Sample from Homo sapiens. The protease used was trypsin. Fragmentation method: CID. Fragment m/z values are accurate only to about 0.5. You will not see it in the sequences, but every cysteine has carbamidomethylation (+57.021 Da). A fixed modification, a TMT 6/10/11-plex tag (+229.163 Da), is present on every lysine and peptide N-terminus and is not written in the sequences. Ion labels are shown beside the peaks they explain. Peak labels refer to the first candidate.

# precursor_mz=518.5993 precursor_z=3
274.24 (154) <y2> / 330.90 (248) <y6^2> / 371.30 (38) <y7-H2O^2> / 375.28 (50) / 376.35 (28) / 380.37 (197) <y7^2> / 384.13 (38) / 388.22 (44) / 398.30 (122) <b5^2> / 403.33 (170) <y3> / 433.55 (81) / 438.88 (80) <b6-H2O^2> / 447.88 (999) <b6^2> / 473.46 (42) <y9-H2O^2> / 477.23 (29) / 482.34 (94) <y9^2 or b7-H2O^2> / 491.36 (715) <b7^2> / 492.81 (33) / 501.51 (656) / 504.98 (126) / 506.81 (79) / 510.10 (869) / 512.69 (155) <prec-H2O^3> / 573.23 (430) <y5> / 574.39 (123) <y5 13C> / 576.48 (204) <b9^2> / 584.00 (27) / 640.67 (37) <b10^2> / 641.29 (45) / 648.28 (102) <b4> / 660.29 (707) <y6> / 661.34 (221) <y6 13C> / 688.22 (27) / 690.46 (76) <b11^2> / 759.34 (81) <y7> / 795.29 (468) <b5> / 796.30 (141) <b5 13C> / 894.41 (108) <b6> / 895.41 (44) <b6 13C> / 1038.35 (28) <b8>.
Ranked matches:
#1 DMDGFVSGLEVR [confident, 99%]
Elemental formula: C64[13C]4H109N16[15N]O22S | Precursor error: +0.2 ppm | Matched intensity: 73% | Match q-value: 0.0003 | Protein's organism: Homo sapiens